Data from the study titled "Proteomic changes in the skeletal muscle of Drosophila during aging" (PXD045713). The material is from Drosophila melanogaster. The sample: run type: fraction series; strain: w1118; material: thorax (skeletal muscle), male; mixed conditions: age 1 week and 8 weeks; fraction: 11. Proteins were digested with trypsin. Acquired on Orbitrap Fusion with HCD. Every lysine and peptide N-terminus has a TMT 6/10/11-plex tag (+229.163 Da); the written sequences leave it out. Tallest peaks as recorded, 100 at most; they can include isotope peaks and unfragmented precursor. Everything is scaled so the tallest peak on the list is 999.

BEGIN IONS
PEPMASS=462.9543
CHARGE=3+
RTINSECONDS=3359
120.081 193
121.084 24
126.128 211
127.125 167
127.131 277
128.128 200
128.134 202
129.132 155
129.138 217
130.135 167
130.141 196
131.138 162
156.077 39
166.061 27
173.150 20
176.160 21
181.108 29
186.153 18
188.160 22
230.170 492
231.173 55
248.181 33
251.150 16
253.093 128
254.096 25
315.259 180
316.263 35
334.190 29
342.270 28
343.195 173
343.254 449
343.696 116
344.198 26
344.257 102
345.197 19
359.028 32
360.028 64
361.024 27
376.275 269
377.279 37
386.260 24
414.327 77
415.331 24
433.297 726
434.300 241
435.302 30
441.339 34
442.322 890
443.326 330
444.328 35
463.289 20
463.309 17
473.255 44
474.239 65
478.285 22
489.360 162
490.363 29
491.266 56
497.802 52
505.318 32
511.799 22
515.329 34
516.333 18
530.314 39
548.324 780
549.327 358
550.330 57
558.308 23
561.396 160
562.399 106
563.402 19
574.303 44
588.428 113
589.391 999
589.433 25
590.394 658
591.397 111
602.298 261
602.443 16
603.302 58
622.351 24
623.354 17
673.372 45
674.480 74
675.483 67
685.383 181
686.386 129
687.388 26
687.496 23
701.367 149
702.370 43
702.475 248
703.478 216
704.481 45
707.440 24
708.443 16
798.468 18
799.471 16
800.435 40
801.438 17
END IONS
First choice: IVFIHDGK (firm)
Modified residues: only the fixed ones
Chemical formula: C60[13C]8H109N13[15N]2O15
Calculated mass: 1385.8437 Da
Explained intensity: 84%
Bond coverage: 7 of 7
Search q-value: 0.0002
Protein match: Multidrug resistance protein homolog 65 (Mdr65, Q00748)
Organism: Drosophila melanogaster
Observed mass: 1385.841 Da
Fragment matches: b3 = 589.391, b2 = 442.322, y3 = 548.324, y2 = 433.297, b3 isotope = 590.394, whole tag = 230.170, b1 = 343.254, y3 isotope = 549.327, b2 isotope = 443.326, reporter ion = 127.131, y1 = 376.275, b4 = 702.475, y2 isotope = 434.300, reporter ion = 129.138, b4 isotope = 703.478, reporter ion = 126.128, reporter ion = 128.134, reporter ion = 128.128, reporter ion = 130.141, immonium F = 120.081, y4 = 685.383, a1 = 315.259, y4^2 = 343.195, reporter ion = 130.135, reporter ion = 127.125, reporter ion = 131.138, a3 = 561.396, reporter ion = 129.132, y4 isotope = 686.386, internal-HD = 253.093, y4^2 isotope = 343.696, b3 2nd isotope = 591.397, a3 isotope = 562.399, b1 isotope = 344.257, a2 = 414.327, a4 = 674.480, y3 2nd isotope = 550.330, whole tag isotope = 231.173, b4 2nd isotope = 704.481, y3-H2O = 530.314, y1 isotope = 377.279, b2 2nd isotope = 444.328, a1 isotope = 316.263, y2 2nd isotope = 435.302, y4-H2O^2 = 334.190, y4 2nd isotope = 687.388, y4^2 2nd isotope = 344.198, internal-HD isotope = 254.096, immonium F isotope = 121.084, a2 isotope = 415.331, a3 2nd isotope = 563.402, y5 = 798.468, internal-IH = 251.150, y5 isotope = 799.471